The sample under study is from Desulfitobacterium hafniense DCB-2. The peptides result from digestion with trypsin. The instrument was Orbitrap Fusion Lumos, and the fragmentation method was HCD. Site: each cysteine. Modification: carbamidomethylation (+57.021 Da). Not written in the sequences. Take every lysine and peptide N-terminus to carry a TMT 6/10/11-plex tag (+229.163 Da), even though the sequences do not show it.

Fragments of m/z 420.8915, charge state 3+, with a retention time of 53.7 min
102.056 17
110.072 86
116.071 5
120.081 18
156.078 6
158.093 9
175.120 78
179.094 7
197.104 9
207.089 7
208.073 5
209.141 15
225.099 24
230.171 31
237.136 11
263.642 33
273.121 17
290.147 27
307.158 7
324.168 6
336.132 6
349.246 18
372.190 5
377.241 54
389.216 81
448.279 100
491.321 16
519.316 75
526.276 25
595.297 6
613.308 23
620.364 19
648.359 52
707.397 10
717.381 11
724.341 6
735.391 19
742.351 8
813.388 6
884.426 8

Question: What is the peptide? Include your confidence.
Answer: FAAESHVDR
Certainty: 99%

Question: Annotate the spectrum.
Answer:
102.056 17 Imm-E
110.072 86 Imm-H
116.071 5 unknown
120.081 18 Imm-F
156.078 6 unknown
158.093 9 y1-NH3
175.120 78 y1
179.094 7 unknown
197.104 9 int SH-CO
207.089 7 int SH-H2O
208.073 5 unknown
209.141 15 int HV-CO
225.099 24 int SH
230.171 31 tag ion
237.136 11 int HV
263.642 33 y4++
273.121 17 y2-NH3
290.147 27 y2
307.158 7 y5++
324.168 6 int SHV
336.132 6 unknown
349.246 18 a1
372.190 5 y3-NH3
377.241 54 b1
389.216 81 y3
448.279 100 b2
491.321 16 a3
519.316 75 b3
526.276 25 y4
595.297 6 y5-H2O
613.308 23 y5
620.364 19 a4
648.359 52 b4
707.397 10 a5
717.381 11 b5-H2O
724.341 6 y6-H2O
735.391 19 b5
742.351 8 y6
813.388 6 y7
884.426 8 y8

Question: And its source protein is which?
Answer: dTDP-glucose 4,6-dehydratase (Dhaf_4468, B8FVR9), residues 81 to 89.

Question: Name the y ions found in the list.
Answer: y1, y2, y3, y4, y5, y6, y7 and y8.

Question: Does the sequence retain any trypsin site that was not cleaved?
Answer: The peptide contains none.